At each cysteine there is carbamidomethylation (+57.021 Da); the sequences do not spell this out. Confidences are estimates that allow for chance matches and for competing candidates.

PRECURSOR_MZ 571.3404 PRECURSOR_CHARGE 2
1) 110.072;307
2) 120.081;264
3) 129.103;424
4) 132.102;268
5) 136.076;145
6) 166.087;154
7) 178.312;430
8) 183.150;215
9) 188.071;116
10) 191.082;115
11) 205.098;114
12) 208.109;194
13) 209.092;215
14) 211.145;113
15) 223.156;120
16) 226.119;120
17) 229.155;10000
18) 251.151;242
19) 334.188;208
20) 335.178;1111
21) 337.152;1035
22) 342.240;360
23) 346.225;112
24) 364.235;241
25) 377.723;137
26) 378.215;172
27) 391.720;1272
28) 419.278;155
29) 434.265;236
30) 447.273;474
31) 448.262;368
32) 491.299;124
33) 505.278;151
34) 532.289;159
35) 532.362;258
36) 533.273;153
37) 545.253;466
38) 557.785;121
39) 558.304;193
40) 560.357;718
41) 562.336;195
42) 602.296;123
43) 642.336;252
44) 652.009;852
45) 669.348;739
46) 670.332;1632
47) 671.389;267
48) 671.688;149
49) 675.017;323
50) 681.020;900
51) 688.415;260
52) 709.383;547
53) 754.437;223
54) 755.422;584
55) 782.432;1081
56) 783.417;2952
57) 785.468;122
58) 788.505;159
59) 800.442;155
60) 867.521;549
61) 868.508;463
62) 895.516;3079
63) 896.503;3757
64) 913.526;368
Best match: QPQPVHLLPL, probability 99%
Molecular formula: C54H88N14O13; Error: +0.6 ppm; Explained intensity: 77%; Protein's organism: Homo sapiens; Neutral mass: 1140.666 Da
Fragment assignments: 132.102 [y_1+]; 229.155 [y_2+]; 342.240 [y_3+]; 788.505 [y_7+]; 226.119 [b_2+]; 800.442 [b_7+]; 913.526 [b_8+]; 211.145 [y_2-H2O+]; 208.109 [b_2-H2O+]; 209.092 [b_2-NH3+]; 337.152 [b_3-NH3+]; 532.289 [b_5-H2O+]; 533.273 [b_5-NH3+]; 669.348 [b_6-H2O+]; 670.332 [b_6-NH3+]; 335.178 [b_6-H2O++]; 782.432 [b_7-H2O+]; 783.417 [b_7-NH3+]; 391.720 [b_7-H2O++]; 895.516 [b_8-H2O+]; 896.503 [b_8-NH3+]; 448.262 [b_8-H2O++]; 562.336 [precursor-H2O++]; 223.156 [internal HL-CO]; 251.151 [internal HL]; 334.188 [internal PVH]; 364.235 [internal HLL]; 447.273 [internal PVHL]; 560.357 [internal PVHLL]; 110.072 [H immonium]

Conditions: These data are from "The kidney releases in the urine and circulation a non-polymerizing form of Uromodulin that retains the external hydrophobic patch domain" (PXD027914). The sample material stems from Homo sapiens. Experimental condition: method: Orbitrap Fusion Lumos, chymotrypsin digest, EThcD. Digest: chymotrypsin. Acquired with HCD fragmentation.